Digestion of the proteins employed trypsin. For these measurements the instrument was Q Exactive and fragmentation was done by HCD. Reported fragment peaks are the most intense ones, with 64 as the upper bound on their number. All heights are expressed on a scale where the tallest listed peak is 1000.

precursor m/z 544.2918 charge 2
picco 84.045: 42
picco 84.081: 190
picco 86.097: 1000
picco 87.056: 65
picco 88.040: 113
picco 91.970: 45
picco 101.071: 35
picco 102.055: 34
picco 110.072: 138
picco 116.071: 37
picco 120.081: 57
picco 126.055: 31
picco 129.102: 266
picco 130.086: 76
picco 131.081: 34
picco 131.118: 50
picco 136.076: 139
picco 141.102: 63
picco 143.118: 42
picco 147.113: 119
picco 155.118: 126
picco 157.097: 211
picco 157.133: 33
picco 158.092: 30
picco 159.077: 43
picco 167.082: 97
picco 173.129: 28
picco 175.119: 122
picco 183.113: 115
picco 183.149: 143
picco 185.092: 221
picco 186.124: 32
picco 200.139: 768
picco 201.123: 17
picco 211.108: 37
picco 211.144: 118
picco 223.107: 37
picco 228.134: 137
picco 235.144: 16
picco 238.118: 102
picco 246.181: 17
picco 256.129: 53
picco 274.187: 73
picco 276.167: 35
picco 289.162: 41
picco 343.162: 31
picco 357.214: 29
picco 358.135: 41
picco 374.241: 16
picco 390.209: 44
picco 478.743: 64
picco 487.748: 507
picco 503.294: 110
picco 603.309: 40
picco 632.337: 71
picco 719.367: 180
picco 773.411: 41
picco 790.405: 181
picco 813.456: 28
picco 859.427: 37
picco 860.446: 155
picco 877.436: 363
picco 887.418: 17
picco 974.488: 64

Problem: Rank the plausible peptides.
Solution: IPSASEINTR
Match probability: 99%

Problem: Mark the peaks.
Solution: 175.12 (y1), 276.17 (y2), 390.21 (y3), 503.29 (y4), 632.34 (y5), 719.37 (y6), 790.41 (y7), 877.44 (y8), 974.49 (y9), 487.75 (y9++), 211.14 (b2), 158.09 (y1-NH3), 859.43 (y8-H2O), 478.74 (y9-H2O++), 183.15 (a2), 131.08 (internal SA-CO), 157.10 (internal PS-CO), 159.08 (internal SA), 167.08 (internal PS-H2O), 185.09 (internal PS), 200.14 (internal IN-CO), 228.13 (internal IN), 238.12 (internal PSA-H2O), 256.13 (internal PSA), 343.16 (internal PSAS), 84.05 (Imm-E-H2O), 86.10 (Imm-L/I), 87.06 (Imm-N), 102.06 (Imm-E)

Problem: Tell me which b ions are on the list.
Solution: b2.

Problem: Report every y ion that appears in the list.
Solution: y1, y2, y3, y4, y5, y6, y7, y8 and y9.

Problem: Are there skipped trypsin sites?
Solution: It has none.